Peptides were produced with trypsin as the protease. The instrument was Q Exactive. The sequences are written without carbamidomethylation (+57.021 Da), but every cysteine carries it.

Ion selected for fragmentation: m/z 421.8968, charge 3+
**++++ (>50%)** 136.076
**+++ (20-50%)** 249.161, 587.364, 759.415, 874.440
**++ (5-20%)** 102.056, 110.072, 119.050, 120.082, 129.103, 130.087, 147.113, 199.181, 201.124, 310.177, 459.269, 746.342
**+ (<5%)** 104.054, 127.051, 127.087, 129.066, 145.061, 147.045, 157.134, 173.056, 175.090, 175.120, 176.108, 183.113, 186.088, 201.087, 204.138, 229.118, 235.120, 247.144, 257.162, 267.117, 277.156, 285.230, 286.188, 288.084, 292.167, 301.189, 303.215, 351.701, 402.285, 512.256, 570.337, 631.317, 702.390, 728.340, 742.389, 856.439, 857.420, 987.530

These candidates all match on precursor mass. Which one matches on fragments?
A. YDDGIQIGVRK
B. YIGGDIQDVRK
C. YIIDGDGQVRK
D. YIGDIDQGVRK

C, which is YIIDGDGQVRK. Matching the b and y ions to the spectrum gives 3 for A, 5 for B, 10 for C and 8 for D.

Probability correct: 99%
Matched peaks:
- 129.103: y1-H2O
- 130.087: y1-NH3
- 136.076: Y immonium
- 145.061: internal DG-CO
- 147.113: y1
- 173.056: internal DG
- 186.088: internal GQ
- 201.124: internal ID-CO
- 229.118: internal ID
- 249.161: a2
- 257.162: y4-NH3(2+)
- 277.156: b2
- 286.188: y2-NH3
- 288.084: internal DGD
- 303.215: y2
- 351.701: y6(2+)
- 402.285: y3
- 570.337: y5-NH3
- 587.364: y5
- 702.390: y6
- 742.389: y7-NH3
- 759.415: y7
- 857.420: y8-NH3
- 874.440: y8
- 987.530: y9